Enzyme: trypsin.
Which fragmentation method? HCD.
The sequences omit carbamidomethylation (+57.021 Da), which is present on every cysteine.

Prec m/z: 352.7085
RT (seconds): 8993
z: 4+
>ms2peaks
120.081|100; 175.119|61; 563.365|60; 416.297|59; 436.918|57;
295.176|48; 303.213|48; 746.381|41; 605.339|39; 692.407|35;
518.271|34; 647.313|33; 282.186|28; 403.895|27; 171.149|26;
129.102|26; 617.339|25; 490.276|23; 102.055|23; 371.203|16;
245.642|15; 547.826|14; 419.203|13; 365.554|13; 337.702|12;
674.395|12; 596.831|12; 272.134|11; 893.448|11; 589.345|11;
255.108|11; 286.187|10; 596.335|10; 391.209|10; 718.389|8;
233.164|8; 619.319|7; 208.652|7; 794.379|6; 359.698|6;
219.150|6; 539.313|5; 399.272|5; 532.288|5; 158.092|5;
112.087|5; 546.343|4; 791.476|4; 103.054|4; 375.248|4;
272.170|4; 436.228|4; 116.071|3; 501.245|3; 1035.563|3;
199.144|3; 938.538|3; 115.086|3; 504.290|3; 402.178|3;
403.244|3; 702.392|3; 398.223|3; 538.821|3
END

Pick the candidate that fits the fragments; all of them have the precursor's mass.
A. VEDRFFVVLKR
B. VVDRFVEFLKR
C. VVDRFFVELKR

Best fit: B
Number of matched b and y ions: 8 for A, 16 for B and 13 for C.

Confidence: 0.99
Peak labels:
102.055 E immonium
112.087 R-NH3 immonium
120.081 F immonium
158.092 y1-NH3
171.149 a2
175.119 y1
199.144 b2
208.652 y3²⁺
272.134 internal-DR
282.186 y4²⁺
286.187 y2-NH3
303.213 y2
337.702 y5-H2O²⁺
365.554 y8³⁺
371.203 internal-VDR
399.272 y3-NH3
403.244 internal-RFV
403.895 y9³⁺
416.297 y3
419.203 internal-DRF
436.918 y10³⁺
518.271 internal-VDRF
532.288 internal-RFVE
538.821 y8-H2O²⁺
539.313 y8-NH3²⁺
546.343 y4-NH3
547.826 y8²⁺
563.365 y4
589.345 a5
596.335 y9-H2O²⁺
596.831 y9-NH3²⁺
605.339 y9²⁺
617.339 b5
674.395 y5-H2O
692.407 y5
791.476 y6
938.538 y7